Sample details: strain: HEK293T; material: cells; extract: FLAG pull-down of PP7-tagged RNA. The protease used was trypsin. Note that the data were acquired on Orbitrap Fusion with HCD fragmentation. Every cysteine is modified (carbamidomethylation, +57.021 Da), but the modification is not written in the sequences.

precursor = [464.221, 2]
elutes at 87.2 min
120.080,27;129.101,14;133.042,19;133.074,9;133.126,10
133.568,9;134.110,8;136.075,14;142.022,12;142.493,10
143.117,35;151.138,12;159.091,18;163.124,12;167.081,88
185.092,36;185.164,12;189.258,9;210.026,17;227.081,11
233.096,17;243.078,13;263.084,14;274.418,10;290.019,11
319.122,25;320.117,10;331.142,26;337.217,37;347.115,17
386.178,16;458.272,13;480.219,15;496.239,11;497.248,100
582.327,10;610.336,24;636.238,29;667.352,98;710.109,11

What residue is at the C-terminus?
It is lysine (K).

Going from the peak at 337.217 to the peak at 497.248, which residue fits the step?
That is a gap of 160.031, so it matches cysteine (C) with carbamidomethylation (residue mass 160.031).

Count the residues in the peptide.
It has 7 residues.

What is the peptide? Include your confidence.
EMGLCWK[Label:2H(4)], high, 99%

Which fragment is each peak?
133.042 (Imm-C(cam)); 133.126 (y1-H2O); 134.110 (y1-NH3); 151.138 (y1); 159.091 (Imm-W); 233.096 (a2); 243.078 (b2-H2O); 331.142 (GLC internal); 337.217 (y2); 480.219 (y3-NH3); 497.248 (y3); 610.336 (y4); 667.352 (y5)